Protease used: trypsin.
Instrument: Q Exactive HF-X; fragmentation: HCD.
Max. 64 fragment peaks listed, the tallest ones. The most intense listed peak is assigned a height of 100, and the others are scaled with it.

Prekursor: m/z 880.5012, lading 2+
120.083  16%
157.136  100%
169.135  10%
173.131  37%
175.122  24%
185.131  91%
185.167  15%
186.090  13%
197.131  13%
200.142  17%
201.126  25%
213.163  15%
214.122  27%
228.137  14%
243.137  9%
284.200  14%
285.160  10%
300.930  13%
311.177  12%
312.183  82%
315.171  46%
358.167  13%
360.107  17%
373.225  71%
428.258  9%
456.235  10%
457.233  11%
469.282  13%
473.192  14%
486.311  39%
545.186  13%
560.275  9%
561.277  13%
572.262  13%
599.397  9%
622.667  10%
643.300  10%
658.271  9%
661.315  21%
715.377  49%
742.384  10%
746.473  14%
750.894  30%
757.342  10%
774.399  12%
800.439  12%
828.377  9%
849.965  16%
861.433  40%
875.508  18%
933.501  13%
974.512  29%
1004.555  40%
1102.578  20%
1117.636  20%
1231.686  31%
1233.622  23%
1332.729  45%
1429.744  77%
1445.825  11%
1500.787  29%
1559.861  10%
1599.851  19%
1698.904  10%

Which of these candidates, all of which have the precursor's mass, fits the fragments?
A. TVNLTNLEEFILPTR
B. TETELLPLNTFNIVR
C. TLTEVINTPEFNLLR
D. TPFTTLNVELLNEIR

A, TVNLTNLEEFILPTR. In terms of matched b and y ions, the counts are 14 for A, 1 for B, 1 for C and 1 for D.

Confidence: strong, 90%
Fragment ions: 120.08 imm. F, 173.13 a2, 175.12 y1, 201.13 b2, 315.17 b3, 373.23 y3, 428.26 b4, 469.28 y4-NH3, 486.31 y4, 599.40 y5, 746.47 y6, 875.51 y7, 1004.56 y8, 1117.64 y9, 1231.69 y10, 1332.73 y11, 1445.83 y12, 1559.86 y13
Another precursor seems to contribute: AIVNADDEIVVAPVMQLSLSFDHR (3+, m/z 880.47): 185.13 b2, 284.20 b3, 312.18 y2, 661.32 y5, 774.40 y6, 861.43 y7, 1102.58 y9, 1233.62 y10, 1429.74 y12, 1500.79 y13, 1599.85 y14